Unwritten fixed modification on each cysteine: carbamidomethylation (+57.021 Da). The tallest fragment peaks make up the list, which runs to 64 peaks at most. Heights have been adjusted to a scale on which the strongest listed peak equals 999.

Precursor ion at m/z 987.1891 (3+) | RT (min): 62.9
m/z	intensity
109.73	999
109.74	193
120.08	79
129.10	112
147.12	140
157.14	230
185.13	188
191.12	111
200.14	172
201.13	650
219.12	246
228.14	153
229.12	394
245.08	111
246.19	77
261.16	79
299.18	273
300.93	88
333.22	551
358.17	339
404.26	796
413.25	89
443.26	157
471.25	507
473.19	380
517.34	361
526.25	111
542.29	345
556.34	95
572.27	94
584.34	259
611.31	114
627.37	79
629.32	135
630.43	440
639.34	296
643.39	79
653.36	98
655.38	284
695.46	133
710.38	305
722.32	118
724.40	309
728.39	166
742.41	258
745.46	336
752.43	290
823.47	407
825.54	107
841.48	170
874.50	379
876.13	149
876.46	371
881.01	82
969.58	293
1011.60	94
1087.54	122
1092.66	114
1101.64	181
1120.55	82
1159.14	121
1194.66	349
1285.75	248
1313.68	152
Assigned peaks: y1 147.12, y2 261.16, y9 1011.60, y16 2+ 881.01, y21 2+ 1159.14, y22 2+ 1194.66, b2 229.12, b3 358.17, b4 473.19, b5 572.27, y1-H2O 129.10, a2 201.13
ID: DIEDVADDNLVIIESGHLGEPILQLNK
Assignment confidence: 90%
PTMs: none
Elemental formula: C129H211N33O46
Theoretical neutral mass: 2958.5186 Da
Mass error: +9.1 ppm
Bond coverage: 9 of 26
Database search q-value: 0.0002
Residues whose order the peaks leave open: D1-I2, D7-V11, I12-L18, G19-L25

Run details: Sample conditions: material: bacterial cells; medium: meat simulation medium; time: exponential growth phase. Digestion enzyme: trypsin. Run on Q Exactive HF-X, fragmented with HCD.